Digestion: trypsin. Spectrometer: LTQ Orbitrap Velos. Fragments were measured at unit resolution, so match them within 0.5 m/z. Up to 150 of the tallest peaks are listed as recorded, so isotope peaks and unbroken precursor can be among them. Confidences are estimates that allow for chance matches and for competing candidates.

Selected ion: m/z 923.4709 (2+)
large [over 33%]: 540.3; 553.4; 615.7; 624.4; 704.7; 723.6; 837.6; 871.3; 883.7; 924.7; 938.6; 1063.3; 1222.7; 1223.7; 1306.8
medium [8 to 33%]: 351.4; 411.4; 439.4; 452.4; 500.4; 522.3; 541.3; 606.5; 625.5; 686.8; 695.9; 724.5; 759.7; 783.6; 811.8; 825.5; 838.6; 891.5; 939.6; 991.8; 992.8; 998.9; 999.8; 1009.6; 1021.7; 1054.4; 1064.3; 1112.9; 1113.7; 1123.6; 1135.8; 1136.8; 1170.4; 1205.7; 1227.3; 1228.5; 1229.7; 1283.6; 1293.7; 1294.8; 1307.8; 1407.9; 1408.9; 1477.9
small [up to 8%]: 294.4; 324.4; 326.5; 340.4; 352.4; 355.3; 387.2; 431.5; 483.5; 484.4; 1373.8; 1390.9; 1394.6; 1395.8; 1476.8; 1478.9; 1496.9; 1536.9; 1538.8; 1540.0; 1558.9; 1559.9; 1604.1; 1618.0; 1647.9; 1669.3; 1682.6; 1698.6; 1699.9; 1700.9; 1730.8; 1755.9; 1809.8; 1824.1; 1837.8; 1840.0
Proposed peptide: [-17.0265]-QLDVTGNNIANVATTGFK (0.99)
Modifications: cyclisation to pyroglutamate on the N-terminus
Formula: C80H128N22O28
Intensity explained: 61%
Bonds covered: 15 of 17
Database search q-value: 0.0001
Neutral mass: 1844.927 Da
Marked peaks:
ion	m/z
y6	624.4
b12	1222.7
b9	938.6
y8	837.6
y14++	704.7
y5	553.4
y13	1306.8
b5	540.3
b12 iso1	1223.7
y7	723.6
y10	1021.7
b9 iso1	939.6
b8	825.5
y13 iso1	1307.8
y11	1135.8
b10	1009.6
y8 iso1	838.6
b13	1293.7
y4	452.4
y16++	811.8
y9-NH3	891.5
y3	351.4
b15-H2O	1477.9
b5-H2O	522.3
y14	1407.9
b12-NH3	1205.7
a4	411.4
b13 iso1	1294.8
y6-H2O	606.5
y11 iso1	1136.8
b4	439.4
y14 iso1	1408.9
y7 iso1	724.5
b5 iso1	541.3
b11	1123.6
b14	1394.6
y14-NH3	1390.9
b14 iso1	1395.8
b17	1699.9
b3	340.4
b17 iso1	1700.9
y3 iso1	352.4
y2	294.4